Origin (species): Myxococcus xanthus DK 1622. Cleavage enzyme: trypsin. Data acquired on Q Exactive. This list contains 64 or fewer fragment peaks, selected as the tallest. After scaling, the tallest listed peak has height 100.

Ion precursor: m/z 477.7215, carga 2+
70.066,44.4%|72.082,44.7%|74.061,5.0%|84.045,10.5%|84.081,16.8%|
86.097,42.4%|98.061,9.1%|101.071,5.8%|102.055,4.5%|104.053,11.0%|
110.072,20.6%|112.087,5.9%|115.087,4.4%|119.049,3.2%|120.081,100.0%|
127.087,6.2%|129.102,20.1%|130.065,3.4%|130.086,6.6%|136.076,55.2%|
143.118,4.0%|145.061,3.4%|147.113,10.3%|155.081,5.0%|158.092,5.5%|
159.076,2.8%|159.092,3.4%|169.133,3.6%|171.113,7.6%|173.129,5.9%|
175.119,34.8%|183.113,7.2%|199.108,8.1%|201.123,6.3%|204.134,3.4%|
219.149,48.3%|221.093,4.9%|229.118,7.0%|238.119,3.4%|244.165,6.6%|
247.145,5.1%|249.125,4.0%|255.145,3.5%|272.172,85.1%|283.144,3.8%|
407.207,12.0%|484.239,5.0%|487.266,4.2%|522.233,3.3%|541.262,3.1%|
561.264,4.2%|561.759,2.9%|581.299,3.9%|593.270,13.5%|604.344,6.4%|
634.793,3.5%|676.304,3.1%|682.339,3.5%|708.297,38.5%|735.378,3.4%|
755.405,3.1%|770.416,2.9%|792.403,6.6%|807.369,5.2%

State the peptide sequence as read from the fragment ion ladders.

At charge 2+, a precursor m/z of 477.7215 gives a neutral mass of 953.428 Da.

y-ion ladder, read starting at the C-terminus, from H2O plus a proton (19.018):
y1 175.119: +156.101 = R
y3 407.207: +232.088 = a gap that could be M + T
y4 522.233: +115.026 = D
y5 593.270: +71.037 = A
y6 708.297: +115.027 = D
y7 807.369: +99.072 = V
MH+ exceeds the last y ion by 147.07, corresponding to F

Putting the steps together: FVDAD[232.088]R. This is not a full sequence.

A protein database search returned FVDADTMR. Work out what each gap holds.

232.088 = TM (calculated 232.088)
The whole peptide comes to 953.428 Da, against 953.428 measured.

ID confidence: near certain
Annotation:
175.119 y1 +R
407.207 y3 +TM
522.233 y4 +D
593.270 y5 +A
708.297 y6 +D
807.369 y7 +V
247.145 b2 +FV
158.092 y1-NH3
219.149 a2
72.082 V immonium
74.061 T immonium
104.053 M immonium
112.087 R-NH3 immonium
120.081 F immonium